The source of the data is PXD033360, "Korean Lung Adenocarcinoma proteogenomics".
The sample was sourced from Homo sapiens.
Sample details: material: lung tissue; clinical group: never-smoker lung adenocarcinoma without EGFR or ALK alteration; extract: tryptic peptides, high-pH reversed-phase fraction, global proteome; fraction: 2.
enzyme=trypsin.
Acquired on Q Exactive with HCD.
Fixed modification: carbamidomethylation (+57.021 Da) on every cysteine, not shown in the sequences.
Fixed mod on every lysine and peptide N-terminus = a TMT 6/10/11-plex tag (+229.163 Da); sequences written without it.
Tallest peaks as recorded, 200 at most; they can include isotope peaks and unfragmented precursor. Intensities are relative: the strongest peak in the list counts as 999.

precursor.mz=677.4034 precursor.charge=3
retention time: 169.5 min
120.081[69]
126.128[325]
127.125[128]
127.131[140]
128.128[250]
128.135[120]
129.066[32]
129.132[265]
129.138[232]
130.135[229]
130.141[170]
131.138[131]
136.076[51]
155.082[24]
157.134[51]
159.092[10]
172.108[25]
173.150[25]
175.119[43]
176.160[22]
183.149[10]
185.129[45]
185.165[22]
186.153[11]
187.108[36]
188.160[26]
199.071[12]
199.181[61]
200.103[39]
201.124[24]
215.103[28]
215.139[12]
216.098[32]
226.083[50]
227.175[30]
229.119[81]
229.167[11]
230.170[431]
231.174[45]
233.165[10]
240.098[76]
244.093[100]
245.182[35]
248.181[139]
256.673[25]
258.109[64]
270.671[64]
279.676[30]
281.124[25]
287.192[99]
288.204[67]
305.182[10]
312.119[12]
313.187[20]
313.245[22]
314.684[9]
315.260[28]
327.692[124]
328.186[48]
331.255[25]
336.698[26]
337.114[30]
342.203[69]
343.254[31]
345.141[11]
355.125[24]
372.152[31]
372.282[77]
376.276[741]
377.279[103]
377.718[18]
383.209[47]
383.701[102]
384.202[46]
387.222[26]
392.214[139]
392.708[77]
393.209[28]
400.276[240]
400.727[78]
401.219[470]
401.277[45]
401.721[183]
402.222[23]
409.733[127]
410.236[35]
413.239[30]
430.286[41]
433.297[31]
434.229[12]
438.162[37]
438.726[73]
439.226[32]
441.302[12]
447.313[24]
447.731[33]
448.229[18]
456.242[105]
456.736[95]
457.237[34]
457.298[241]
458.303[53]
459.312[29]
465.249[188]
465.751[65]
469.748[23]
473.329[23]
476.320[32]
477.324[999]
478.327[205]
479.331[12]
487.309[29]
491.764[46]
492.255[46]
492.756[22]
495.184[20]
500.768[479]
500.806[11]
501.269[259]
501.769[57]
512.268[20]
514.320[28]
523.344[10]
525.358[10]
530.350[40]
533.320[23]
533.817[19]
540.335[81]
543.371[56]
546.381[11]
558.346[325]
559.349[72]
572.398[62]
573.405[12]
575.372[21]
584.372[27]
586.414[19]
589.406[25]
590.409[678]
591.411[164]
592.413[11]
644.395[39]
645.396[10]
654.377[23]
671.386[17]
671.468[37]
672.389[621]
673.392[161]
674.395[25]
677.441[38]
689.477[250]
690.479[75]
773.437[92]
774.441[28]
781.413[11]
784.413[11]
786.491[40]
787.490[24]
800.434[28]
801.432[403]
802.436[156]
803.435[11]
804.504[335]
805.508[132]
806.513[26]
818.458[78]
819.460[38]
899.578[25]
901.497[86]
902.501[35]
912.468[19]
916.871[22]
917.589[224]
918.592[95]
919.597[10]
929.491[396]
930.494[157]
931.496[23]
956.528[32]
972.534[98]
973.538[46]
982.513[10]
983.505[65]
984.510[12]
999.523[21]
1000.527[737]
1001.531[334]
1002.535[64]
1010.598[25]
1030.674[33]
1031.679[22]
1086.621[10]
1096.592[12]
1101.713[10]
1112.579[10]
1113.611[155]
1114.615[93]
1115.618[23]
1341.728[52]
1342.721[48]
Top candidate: GIGTNEQAIIDVLTK
Match probability: 0.99
Mods: only the fixed ones; Theoretical neutral mass: 2029.1825 Da; Precursor mass error: +2.9 ppm; Matched intensity: 73%; Neutral mass: 2029.188 Da; Stretches of unproven order: none
Fragment assignments:
tag reporter	126.128
tag reporter	127.125
tag reporter	127.131
tag reporter	128.128
tag reporter	128.135
tag reporter	129.132
tag reporter	129.138
tag reporter	130.135
tag reporter	130.141
tag reporter	131.138
int(AI-CO)	157.134
int(QA-CO)	172.108
int(AI)	185.129
int(DV-CO)	187.108
int(II-CO)	199.181
int(QA)	200.103
int(ID-CO)	201.124
int(DV)	215.103
int(LT)	215.139
int(TN)	216.098
int(NE-H2O)	226.083
int(II)	227.175
int(ID)	229.119
tag ion	230.170
tag ion isotope	231.174
int(EQ-H2O)	240.098
int(NE)	244.093
int(EQ)	258.109
b1	287.192
int(QAI)	313.187
int(IDV)	328.186
int(IID)	342.203
int(TNE)	345.141
int(NEQ)	372.152
a2	372.282
y1	376.276
y1 isotope	377.279
b2	400.276
b2 isotope	401.277
int(AIID)	413.239
b3	457.298
b3 isotope	458.303
y2-H2O	459.312
y2	477.324
y2 isotope	478.327
y2 2nd isotope	479.331
a4	530.350
b4-H2O	540.335
b4	558.346
b4 isotope	559.349
y3-H2O	572.398
y3-H2O isotope	573.405
y3	590.409
y3 isotope	591.411
y3 2nd isotope	592.413
a5	644.395
a5 isotope	645.396
b5-H2O	654.377
y4-H2O	671.468
b5	672.389
b5 isotope	673.392
b5 2nd isotope	674.395
y4	689.477
y4 isotope	690.479
a6	773.437
a6 isotope	774.441
b6-NH3	784.413
y5-H2O	786.491
y5-H2O isotope	787.490
b6	801.432
b6 isotope	802.436
b6 2nd isotope	803.435
y5	804.504
y5 isotope	805.508
y5 2nd isotope	806.513
y6-H2O	899.578
a7	901.497
a7 isotope	902.501
b7-NH3	912.468
y6	917.589
y6 isotope	918.592
y6 2nd isotope	919.597
b7	929.491
b7 isotope	930.494
b7 2nd isotope	931.496
a8	972.534
a8 isotope	973.538
b8-H2O	982.513
b8-NH3	983.505
b8-NH3 isotope	984.510
b8	1000.527
b8 isotope	1001.531
b8 2nd isotope	1002.535
y7	1030.674
y7 isotope	1031.679
b9-NH3	1096.592
y8	1101.713
b9	1113.611
b9 isotope	1114.615
b9 2nd isotope	1115.618
b11	1341.728
b11 isotope	1342.721